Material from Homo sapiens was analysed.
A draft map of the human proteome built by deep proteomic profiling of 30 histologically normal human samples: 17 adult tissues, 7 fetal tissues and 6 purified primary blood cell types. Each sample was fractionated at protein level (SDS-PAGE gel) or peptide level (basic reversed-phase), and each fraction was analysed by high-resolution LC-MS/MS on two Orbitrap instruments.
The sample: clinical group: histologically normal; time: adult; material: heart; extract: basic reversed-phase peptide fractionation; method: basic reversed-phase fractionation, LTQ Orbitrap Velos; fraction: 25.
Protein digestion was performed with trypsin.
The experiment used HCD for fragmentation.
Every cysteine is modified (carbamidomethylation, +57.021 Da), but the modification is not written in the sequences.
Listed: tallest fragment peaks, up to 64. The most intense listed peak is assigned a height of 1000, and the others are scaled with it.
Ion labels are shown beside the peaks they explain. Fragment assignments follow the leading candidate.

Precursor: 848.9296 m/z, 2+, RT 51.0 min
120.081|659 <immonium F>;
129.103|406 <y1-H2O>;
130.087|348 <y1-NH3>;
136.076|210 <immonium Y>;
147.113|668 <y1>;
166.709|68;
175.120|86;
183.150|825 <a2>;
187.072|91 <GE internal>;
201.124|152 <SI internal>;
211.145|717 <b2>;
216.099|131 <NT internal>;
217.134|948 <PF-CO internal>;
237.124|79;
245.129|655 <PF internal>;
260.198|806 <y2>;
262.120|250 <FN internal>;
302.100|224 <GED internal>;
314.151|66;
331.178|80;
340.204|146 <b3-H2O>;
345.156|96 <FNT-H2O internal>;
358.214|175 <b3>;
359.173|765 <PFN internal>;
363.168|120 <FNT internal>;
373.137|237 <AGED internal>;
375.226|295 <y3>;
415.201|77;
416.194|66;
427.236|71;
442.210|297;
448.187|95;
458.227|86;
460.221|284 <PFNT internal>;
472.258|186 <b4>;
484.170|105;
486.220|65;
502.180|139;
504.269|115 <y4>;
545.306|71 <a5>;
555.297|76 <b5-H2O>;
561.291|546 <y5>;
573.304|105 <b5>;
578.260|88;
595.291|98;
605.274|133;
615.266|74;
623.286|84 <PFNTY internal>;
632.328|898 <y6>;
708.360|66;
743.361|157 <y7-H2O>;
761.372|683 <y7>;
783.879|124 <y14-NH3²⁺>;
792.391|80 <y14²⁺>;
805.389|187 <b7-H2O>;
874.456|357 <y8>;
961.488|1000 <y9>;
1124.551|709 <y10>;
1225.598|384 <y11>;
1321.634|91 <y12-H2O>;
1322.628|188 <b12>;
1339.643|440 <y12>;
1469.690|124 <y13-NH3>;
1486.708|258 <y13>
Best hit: LPFNTYSIQ[+0.9840]AGEDLK
Estimated probability: 99%
PTMs: deamidation on Q9; Chemical formula: C77H117N17O26; Monoisotopic mass: 1695.8356 Da; Error: +5.3 ppm; Bond coverage: 14 of 14; Precursor neutral mass: 1695.845 Da